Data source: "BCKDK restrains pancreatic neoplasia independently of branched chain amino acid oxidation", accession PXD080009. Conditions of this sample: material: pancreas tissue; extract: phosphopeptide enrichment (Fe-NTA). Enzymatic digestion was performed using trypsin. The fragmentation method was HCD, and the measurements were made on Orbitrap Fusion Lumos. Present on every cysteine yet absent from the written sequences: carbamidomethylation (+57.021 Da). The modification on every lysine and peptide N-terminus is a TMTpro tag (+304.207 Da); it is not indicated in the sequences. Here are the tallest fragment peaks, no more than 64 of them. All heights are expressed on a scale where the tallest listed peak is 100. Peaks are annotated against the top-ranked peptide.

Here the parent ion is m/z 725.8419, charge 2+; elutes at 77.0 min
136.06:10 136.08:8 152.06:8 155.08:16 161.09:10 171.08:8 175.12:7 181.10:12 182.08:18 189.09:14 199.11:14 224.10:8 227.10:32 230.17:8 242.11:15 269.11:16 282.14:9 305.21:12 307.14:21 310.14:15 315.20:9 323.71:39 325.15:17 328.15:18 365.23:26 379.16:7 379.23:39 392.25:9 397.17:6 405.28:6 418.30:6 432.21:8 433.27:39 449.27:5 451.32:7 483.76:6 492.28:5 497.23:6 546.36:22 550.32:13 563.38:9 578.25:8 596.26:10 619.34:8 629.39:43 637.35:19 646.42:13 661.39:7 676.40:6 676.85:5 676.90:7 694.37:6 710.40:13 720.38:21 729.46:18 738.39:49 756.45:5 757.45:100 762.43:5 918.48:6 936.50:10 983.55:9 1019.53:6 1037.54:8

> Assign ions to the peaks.
y1 = 182.08 | y2 = 269.11 | y5 = 596.26 | b1 = 433.27 | b2 = 546.36 | y5-H2O = 578.25 | b3-H3PO4 = 629.39 | b4-H3PO4 = 757.45 | b6-H3PO4 = 983.55 | a1 = 405.28 | parent-H3PO4++ = 676.85 | internal-PET-H2O = 310.14 | internal-PET = 328.15 | Y immonium = 136.08 | cleaved tag = 305.21

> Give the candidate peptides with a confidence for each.
QLT[Phospho]QPETSY (prob. 99%)

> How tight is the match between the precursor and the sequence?
The expected m/z is 725.8429, making the error -1.4 ppm.

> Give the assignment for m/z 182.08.
The signal at m/z 182.08 is annotated y1: the last residue (Y), charge 1+.